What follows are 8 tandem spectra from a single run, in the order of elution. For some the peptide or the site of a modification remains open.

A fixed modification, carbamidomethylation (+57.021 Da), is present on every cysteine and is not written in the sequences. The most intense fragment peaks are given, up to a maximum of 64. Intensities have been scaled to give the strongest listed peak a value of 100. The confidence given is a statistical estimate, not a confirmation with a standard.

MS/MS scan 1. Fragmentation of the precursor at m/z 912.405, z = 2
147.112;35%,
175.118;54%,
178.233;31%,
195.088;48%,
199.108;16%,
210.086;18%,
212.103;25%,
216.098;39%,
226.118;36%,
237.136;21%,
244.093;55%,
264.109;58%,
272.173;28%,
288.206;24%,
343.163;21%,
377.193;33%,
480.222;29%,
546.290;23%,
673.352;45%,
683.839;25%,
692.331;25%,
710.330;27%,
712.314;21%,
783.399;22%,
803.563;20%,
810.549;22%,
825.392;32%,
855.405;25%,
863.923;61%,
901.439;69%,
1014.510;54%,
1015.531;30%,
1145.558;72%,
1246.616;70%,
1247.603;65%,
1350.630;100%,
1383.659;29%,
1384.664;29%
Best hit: NEVHTMLGQST(ph)EEIR - possible; alternatively NEVHTMLGQS(ph)TEEIR - possible
The peaks do not settle the modification site.
From protein: Apolipoprotein E (Apoe, P08226)
Protein positions: 130-144
Taxon: Mus musculus
Fragment annotation for the leading candidate: 175.118 is y1 | 216.098 is a2 | 237.136 is internal VH | 244.093 is b2 | 288.206 is y2 | 343.163 is b3 | 480.222 is b4 | 546.290 is y4 | 692.331 is y12-98^2 | 712.314 is b6 | 825.392 is b7 | 901.439 is y8-98 | 1014.510 is y9-98 | 1145.558 is y10-98 | 1246.616 is y11-98 | 1383.659 is y12-98 | 1384.664 is y12-98 13C

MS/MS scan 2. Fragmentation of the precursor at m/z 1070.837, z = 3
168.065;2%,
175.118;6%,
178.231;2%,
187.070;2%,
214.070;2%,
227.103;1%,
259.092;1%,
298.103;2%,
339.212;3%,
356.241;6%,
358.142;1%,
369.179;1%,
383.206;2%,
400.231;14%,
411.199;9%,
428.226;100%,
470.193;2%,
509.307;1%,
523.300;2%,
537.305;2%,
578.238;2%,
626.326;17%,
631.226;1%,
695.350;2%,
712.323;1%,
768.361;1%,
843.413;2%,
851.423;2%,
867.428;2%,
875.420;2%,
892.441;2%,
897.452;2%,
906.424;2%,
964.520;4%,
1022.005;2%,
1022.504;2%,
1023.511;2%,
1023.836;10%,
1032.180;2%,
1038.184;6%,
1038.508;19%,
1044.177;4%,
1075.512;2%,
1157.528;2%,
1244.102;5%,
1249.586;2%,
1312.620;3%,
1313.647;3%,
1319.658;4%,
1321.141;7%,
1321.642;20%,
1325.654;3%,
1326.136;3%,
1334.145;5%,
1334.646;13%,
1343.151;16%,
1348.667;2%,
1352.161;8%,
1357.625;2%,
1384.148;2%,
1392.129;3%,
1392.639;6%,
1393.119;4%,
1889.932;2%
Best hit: RVGDPPQTLPEEPMEVQGAERTS(ph)PEPQR - probable
Intensity explained: 56%
From protein: Large proline-rich protein BAG6 (Bag6, Q9Z1R2)
Protein positions: 964-991
Taxon: Mus musculus
Fragment annotation: 175.118 is y1 | 227.103 is internal PE | 259.092 is internal EE | 358.142 is internal EPM | 369.179 is internal VGDP | 383.206 is y3-17 | 400.231 is y3 | 411.199 is b4-17 | 428.226 is b4 | 537.305 is internal PPQTL | 626.326 is y5 | 695.350 is y6-98 | 851.423 is b8 | 964.520 is b9 | 1038.184 is precursor-98^3 | 1244.102 is b23-98^2 | 1319.658 is b12 | 1343.151 is y24-98^2 | 1392.129 is y24^2 | 1392.639 is y24^2 13C

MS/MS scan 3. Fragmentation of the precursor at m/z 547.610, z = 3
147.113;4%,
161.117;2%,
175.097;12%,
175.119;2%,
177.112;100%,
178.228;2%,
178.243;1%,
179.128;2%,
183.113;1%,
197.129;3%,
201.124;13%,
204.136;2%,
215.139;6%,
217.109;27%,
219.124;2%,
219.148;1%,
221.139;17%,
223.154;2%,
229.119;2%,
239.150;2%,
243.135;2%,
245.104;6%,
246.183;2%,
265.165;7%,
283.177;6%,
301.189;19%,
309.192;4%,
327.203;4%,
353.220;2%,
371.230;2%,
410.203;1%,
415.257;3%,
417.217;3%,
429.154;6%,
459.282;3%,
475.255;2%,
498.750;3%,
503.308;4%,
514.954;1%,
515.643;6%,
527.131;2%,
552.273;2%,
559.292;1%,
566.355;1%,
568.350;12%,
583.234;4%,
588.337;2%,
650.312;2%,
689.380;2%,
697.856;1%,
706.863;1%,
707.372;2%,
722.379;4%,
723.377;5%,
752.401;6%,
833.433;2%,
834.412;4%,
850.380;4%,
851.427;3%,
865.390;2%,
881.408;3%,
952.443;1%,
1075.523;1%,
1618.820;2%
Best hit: DLLSHEDAATLNDVK - probable
Intensity explained: 11%
From protein: Calcium uniporter protein, mitochondrial (Mcu, Q3UMR5)
Protein positions: 165-179
Taxon: Mus musculus
Fragment annotation: 147.113 is y1 | 201.124 is a2 | 229.119 is b2 | 246.183 is y2 | 475.255 is y4 | 588.337 is y5 | 650.312 is y12^2 | 689.380 is y6 | 697.856 is y13-18^2 | 706.863 is y13^2 | 881.408 is b8 | 952.443 is b9 | 1075.523 is y10

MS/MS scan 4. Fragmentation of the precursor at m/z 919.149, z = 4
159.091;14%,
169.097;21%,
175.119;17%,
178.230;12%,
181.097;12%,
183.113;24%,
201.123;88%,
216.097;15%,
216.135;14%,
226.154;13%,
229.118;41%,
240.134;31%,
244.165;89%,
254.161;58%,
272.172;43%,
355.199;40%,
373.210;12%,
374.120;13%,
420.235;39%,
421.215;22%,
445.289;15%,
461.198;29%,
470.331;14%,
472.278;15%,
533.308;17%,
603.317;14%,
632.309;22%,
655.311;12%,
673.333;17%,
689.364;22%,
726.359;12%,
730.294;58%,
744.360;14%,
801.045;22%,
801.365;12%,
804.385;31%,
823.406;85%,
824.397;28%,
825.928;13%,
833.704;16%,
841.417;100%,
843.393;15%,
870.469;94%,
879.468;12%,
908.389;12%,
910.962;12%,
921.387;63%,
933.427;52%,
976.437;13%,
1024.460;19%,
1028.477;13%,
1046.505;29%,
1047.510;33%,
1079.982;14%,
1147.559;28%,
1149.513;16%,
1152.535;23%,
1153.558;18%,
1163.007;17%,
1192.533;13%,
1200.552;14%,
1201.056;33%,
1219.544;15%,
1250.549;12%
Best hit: EVVS(ph)YSKETQTPLATHQSEEDEEDEEMVEPK - unlikely; alternatively EVVSYSKETQT(ph)PLATHQSEEDEEDEEMVEPK - unlikely; alternatively EVVSY(ph)SKETQTPLATHQSEEDEEDEEMVEPK - unlikely; alternatively EVVSYS(ph)KETQTPLATHQSEEDEEDEEMVEPK - unlikely
The peaks do not settle the modification site.
Fragment annotation for the leading candidate: 201.123 is a2 | 226.154 is y2-18 | 229.118 is b2 | 244.165 is y2 | 355.199 is y3-18 | 373.210 is y3 | 472.278 is y4 | 603.317 is y5 | 843.393 is y7-18 | 976.437 is y8 | 1163.007 is b20^2

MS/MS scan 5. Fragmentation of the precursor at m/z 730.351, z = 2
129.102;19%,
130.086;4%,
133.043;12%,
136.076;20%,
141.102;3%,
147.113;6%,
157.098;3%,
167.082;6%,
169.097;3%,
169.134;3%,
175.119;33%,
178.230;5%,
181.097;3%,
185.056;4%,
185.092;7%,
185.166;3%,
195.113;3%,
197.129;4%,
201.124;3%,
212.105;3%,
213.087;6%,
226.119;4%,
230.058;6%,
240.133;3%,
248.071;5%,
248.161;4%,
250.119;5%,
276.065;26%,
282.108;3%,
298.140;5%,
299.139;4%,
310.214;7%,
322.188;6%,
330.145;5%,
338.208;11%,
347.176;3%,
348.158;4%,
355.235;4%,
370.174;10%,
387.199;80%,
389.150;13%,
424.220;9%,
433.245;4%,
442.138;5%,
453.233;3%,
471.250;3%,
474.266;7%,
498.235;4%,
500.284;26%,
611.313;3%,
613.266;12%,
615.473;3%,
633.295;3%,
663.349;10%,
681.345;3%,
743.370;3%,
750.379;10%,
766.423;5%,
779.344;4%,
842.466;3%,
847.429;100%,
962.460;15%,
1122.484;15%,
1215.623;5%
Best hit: (pyro)-QLICDPSYIPDR - confident
Intensity explained: 74%
From protein: Rab GDP dissociation inhibitor alpha (Gdi1, P50396)
Protein positions: 279-290
Taxon: Mus musculus
Fragment annotation: 133.043 is imm C(cam) | 136.076 is imm Y | 157.098 is internal PS-28 | 167.082 is internal PS-18 | 175.119 is y1 | 185.092 is internal PS | 197.129 is a2 | 213.087 is internal DP | 248.071 is internal CD-28 | 276.065 is internal CD | 310.214 is a3 | 330.145 is internal PSY-18 | 338.208 is b3 | 348.158 is internal PSY | 370.174 is y3-17 | 387.199 is y3 | 389.150 is internal ICD | 424.220 is y7^2 | 498.235 is b4 | 500.284 is y4 | 613.266 is b5 | 663.349 is y5 | 750.379 is y6 | 779.344 is b7-18 | 847.429 is y7 | 962.460 is y8 | 1122.484 is y9

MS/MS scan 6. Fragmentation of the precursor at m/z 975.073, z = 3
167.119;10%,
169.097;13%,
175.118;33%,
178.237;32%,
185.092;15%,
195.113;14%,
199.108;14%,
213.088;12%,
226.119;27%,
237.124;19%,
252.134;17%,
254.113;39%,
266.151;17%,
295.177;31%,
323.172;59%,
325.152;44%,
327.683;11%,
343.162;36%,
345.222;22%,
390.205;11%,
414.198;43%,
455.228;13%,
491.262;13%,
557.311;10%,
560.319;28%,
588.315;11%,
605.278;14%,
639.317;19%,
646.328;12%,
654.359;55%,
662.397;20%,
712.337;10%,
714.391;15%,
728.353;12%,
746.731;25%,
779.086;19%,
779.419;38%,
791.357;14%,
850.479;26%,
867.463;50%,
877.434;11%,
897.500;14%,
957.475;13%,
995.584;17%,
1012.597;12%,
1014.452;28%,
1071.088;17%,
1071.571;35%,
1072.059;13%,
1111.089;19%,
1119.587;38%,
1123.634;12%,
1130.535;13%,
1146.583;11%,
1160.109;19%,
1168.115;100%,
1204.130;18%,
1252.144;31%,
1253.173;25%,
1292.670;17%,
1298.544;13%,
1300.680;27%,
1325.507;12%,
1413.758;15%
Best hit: (ac)-AASAAATAAASAATAASAASGS(ph)PGS(ph)GEGSAGGEK - possible; alternatively (ac)-AASAAATAAASAATAASAASGS(ph)PGSGEGS(ph)AGGEK - unlikely; alternatively (ac)-AASAAATAAASAATAASAAS(ph)GSPGS(ph)GEGSAGGEK - unlikely
The peaks do not settle the modification site.
Fragment annotation for the leading candidate: 185.092 is b2 | 254.113 is b3-18 | 325.152 is b4-18 | 343.162 is b4 | 390.205 is y4 | 414.198 is b5 | 605.278 is y7 | 639.317 is b8-18 | 728.353 is b9 | 791.357 is y9 | 957.475 is b12 | 1014.452 is y12-98 | 1325.507 is y15-98

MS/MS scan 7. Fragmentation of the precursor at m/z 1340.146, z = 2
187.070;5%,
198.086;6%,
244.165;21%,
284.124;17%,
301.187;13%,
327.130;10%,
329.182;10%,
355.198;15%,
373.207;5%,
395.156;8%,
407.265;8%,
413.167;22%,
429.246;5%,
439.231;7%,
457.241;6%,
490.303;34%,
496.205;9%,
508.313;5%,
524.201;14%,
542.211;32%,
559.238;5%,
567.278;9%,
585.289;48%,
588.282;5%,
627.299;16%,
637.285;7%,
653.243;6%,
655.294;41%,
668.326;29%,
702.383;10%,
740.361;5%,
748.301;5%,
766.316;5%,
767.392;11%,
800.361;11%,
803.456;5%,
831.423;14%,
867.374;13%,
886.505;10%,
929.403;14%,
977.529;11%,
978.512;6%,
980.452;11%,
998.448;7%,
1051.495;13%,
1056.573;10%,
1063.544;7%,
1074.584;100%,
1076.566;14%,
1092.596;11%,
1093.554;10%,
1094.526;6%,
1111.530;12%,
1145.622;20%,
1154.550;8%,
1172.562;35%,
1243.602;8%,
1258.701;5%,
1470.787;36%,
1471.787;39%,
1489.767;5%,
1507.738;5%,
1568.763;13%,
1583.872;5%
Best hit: GTGLQPGEEELPDIAPPLVT(ph)PDEPK - confident
Intensity explained: 69%
From protein: Ubiquitin carboxyl-terminal hydrolase 5 (Usp5, P56399)
Protein positions: 604-628
Taxon: Mus musculus
Fragment annotation: 187.070 is internal GE | 198.086 is b3-18 | 244.165 is y2 | 284.124 is internal PGE | 301.187 is a4 | 329.182 is b4 | 355.198 is y3-18 | 373.207 is y3 | 407.265 is internal PPLV | 413.167 is internal PGEE | 429.246 is a5 | 439.231 is b5-18 | 457.241 is b5 | 542.211 is internal PGEEE | 567.278 is y5-18 | 585.289 is y5 | 588.282 is internal PPLVT(ph) | 655.294 is internal PGEEEL | 668.326 is y6-98 | 740.361 is b8 | 748.301 is y6-18 | 767.392 is y7-98 | 977.529 is y9-98 | 998.448 is b10 | 1074.584 is y10-98 | 1111.530 is b11 | 1145.622 is y11-98 | 1154.550 is y10-18 | 1172.562 is y10 | 1243.602 is y11 | 1258.701 is y12-98 | 1470.787 is y14-98 | 1471.787 is y14-98 13C | 1507.738 is b15 | 1568.763 is y14 | 1583.872 is y15-98

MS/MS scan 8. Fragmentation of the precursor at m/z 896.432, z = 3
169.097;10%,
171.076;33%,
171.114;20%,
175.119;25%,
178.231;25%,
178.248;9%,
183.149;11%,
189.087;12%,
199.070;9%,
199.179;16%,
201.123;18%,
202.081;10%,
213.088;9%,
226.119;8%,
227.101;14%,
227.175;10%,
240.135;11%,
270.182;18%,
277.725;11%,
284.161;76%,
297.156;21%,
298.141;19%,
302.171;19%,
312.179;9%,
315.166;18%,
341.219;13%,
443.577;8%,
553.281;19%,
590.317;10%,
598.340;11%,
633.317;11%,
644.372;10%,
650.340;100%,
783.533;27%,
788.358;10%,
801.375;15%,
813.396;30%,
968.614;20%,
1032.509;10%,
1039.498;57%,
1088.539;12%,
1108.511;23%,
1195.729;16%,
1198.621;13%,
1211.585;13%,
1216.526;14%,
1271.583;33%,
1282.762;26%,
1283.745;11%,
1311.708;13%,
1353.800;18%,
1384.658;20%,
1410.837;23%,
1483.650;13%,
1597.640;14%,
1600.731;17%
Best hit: STLINSLFLTDLYS(ph)PEYPGPSHR - confident
Intensity explained: 56%
From protein: Septin-7 (Septin7, O55131)
Protein positions: 63-85
Taxon: Mus musculus
Fragment annotation: 171.076 is b2-18 | 175.119 is y1 | 189.087 is b2 | 199.179 is internal LI-28 | 201.123 is internal SL | 202.081 is internal NS | 227.101 is internal PE | 227.175 is internal LI | 284.161 is b3-18 | 297.156 is internal INS-18 | 302.171 is b3 | 312.179 is y2 | 315.166 is internal INS | 341.219 is internal LIN | 553.281 is y5 | 633.317 is y6-17 | 650.340 is y6 | 813.396 is y7 | 1039.498 is y9 | 1108.511 is y10-98 | 1271.583 is y11-98 | 1384.658 is y12-98 | 1600.731 is y14-98

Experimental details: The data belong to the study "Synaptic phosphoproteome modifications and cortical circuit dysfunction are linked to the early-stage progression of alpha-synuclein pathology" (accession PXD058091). This one is from Mus musculus. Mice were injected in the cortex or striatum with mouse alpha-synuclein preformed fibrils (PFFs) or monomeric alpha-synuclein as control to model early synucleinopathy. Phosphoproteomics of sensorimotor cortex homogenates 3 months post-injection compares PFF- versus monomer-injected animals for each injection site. Recorded for this sample: strain: C57; material: sensorimotor cortex homogenate; treatment: alpha-synuclein preformed fibrils; time: 3 months post-injection; extract: phosphopeptide enrichment (PolyMAC). Enzyme: trypsin. Note that the data were acquired on Orbitrap Fusion Lumos with HCD fragmentation.